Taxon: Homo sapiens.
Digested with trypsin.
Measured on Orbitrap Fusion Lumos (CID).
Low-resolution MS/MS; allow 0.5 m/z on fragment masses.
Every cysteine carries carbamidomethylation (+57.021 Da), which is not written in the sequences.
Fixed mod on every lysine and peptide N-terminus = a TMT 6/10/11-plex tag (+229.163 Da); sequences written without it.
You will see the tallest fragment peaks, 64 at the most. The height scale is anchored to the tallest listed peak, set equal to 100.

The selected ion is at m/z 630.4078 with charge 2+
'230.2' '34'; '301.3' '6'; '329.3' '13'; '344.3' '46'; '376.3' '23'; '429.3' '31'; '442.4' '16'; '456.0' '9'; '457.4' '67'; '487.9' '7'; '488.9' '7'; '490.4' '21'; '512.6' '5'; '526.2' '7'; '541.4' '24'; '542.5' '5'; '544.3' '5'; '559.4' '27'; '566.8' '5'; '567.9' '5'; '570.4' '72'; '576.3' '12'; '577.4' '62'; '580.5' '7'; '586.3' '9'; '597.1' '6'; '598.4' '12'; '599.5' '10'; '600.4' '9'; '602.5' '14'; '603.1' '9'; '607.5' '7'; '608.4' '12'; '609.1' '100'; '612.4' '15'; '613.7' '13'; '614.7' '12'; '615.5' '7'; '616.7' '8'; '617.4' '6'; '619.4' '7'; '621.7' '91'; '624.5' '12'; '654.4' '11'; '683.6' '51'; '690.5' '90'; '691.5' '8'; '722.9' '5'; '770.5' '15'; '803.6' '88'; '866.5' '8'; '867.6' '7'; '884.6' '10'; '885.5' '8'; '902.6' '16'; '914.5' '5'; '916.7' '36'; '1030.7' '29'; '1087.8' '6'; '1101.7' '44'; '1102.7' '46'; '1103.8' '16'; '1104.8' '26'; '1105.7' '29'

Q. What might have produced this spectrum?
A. NIILSNK (very high)

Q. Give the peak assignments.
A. b1+ 344.3, y1+ 376.3, a2+ 429.3, b2+ 457.4, y2+ 490.4, y3-H2O+ 559.4, b3+ 570.4, y3+ 577.4, prec-H2O++ 621.7, b4+ 683.6, y4+ 690.5, y4+ iso1 691.5, b5+ 770.5, y5+ 803.6, b6+ 884.6, y6+ 916.7

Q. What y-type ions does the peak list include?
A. y1, y2, y3, y4, y5 and y6.